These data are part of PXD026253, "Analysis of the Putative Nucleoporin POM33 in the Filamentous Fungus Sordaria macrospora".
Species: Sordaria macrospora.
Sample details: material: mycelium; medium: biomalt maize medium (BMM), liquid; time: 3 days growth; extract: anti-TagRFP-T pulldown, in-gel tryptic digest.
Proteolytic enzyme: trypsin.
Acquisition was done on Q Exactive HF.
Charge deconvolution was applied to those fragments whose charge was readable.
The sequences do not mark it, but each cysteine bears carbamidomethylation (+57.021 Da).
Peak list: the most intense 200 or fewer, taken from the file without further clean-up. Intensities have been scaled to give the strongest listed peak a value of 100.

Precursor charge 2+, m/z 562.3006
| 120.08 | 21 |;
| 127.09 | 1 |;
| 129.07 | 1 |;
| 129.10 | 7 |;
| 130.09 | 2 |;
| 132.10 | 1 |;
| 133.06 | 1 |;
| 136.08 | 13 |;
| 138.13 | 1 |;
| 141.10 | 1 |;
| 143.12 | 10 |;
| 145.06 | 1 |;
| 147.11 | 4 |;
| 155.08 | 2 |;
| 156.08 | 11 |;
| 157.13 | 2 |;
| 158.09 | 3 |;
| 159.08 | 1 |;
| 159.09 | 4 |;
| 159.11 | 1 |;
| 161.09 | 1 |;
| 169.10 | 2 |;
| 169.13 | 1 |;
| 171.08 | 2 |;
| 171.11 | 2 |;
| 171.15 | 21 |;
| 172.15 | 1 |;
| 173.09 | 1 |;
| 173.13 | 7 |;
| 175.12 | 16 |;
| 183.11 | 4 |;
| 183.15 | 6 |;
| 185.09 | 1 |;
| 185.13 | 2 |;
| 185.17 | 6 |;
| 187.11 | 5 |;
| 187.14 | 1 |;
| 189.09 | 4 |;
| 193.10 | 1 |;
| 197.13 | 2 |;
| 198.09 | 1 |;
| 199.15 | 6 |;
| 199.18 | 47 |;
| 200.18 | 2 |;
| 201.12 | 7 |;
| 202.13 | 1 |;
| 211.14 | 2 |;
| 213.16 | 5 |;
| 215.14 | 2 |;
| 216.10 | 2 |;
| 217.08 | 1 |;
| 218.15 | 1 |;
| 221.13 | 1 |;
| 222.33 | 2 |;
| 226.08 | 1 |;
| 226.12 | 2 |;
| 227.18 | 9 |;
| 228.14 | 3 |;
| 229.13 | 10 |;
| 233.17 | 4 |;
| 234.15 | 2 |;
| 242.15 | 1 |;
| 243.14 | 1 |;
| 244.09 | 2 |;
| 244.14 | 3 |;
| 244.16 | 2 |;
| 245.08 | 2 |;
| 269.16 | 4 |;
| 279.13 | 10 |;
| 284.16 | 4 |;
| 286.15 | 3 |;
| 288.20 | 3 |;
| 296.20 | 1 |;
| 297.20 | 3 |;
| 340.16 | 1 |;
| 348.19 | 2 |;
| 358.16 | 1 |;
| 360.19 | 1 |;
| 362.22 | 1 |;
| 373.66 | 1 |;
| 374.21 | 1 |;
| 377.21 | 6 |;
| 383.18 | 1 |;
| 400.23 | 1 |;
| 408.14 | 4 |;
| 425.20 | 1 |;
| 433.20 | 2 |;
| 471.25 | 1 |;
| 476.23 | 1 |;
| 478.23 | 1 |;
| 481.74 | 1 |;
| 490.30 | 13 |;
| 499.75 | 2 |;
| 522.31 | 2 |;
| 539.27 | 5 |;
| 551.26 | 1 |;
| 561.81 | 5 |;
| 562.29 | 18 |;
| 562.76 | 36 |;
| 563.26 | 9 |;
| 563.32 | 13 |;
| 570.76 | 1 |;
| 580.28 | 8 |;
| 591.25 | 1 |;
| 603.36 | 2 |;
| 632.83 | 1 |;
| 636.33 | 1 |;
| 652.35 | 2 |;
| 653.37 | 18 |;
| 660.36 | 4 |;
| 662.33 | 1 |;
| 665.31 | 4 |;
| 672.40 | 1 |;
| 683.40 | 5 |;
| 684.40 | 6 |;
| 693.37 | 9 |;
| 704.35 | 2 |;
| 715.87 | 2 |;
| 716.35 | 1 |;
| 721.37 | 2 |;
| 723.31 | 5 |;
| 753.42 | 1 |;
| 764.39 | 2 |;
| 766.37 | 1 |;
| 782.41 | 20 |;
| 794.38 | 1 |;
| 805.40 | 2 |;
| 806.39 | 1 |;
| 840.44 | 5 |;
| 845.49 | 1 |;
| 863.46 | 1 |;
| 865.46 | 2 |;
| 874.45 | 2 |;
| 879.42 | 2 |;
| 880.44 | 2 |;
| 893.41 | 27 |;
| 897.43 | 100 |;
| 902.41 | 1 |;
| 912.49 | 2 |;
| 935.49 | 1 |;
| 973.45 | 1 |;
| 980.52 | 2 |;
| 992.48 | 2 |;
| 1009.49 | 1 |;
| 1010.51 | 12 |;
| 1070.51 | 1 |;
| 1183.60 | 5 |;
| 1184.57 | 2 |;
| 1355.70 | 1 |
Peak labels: 136.08 -> immonium Y, 158.09 -> y1-NH3, 175.12 -> y1, 187.14 -> int(LT-CO), 197.13 -> int(LT-H2O), 199.18 -> a2, 200.18 -> a2 13C, 215.14 -> int(LT), 217.08 -> int(DE-CO), 227.18 -> b2, 245.08 -> int(DE), 358.16 -> int(IDE), 360.19 -> y3-NH3, 377.21 -> y3, 408.14 -> int(DEY), 490.30 -> y4, 636.33 -> y5-NH3, 653.37 -> y5, 764.39 -> y6-H2O, 782.41 -> y6, 879.42 -> y7-H2O, 897.43 -> y7, 1010.51 -> y8
Interpretation: LIDEYLTTR
Est. probability: 0.99
Chemical formula: C50H82N12O17
Share of listed intensity explained: 38%
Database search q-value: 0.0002
Protein: 3-keto-steroid reductase (SMACR_07919, A0A8S8ZRR4)